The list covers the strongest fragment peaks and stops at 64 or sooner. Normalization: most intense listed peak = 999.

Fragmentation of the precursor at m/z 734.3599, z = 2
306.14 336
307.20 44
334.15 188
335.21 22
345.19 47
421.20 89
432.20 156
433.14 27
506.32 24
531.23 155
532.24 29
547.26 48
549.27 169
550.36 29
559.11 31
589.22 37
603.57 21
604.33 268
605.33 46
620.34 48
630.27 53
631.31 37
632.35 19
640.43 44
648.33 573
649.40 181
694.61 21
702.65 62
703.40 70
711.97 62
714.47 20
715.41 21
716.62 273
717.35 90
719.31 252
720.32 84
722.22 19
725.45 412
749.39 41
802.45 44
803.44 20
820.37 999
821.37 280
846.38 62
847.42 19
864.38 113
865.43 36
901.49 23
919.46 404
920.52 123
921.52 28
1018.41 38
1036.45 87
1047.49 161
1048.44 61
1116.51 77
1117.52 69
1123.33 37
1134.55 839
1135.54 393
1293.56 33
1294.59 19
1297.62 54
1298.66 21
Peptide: [Carbamidomethyl]-LYSQVTDGDSGLR
Estimated confidence: likely, 80%
Observed mass: 1466.705 Da
Marked peaks: a2 = 306.14; b2 = 334.15; y3 = 345.19; b3 = 421.20; y4 = 432.20; y4 isotope = 433.14; b4-H2O = 531.23; y5 = 547.26; b4 = 549.27; b4 isotope = 550.36; y6 = 604.33; y6 isotope = 605.33; a5 = 620.34; b5-H2O = 630.27; b5 = 648.33; y7 = 719.31; y7 isotope = 720.32; prec-H2O^2 = 725.45; b6 = 749.39; y8-H2O = 802.45; y8 = 820.37; y8 isotope = 821.37; b7-H2O = 846.38; b7 = 864.38; b7 isotope = 865.43; y9-H2O = 901.49; y9 = 919.46; y9 isotope = 920.52; b9-H2O = 1018.41; b9 = 1036.45; y10 = 1047.49; y10 isotope = 1048.44; y11-H2O = 1116.51; y11 = 1134.55; y11 isotope = 1135.54; b12 = 1293.56; b12 isotope = 1294.59; y12 = 1297.62; y12 isotope = 1298.66

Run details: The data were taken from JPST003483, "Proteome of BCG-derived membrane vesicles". The sample under study is from Mycobacterium tuberculosis variant bovis BCG. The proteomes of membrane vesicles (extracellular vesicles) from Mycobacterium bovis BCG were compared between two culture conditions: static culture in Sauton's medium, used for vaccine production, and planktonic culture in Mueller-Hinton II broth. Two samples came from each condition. Sample conditions: strain: BCG; material: membrane vesicles; extract: SDS-PAGE in-gel tryptic digest. Proteins were subjected to digestion with trypsin. Instrument = LTQ Orbitrap Velos Pro. The fragment scans are low resolution (about ±0.5 m/z).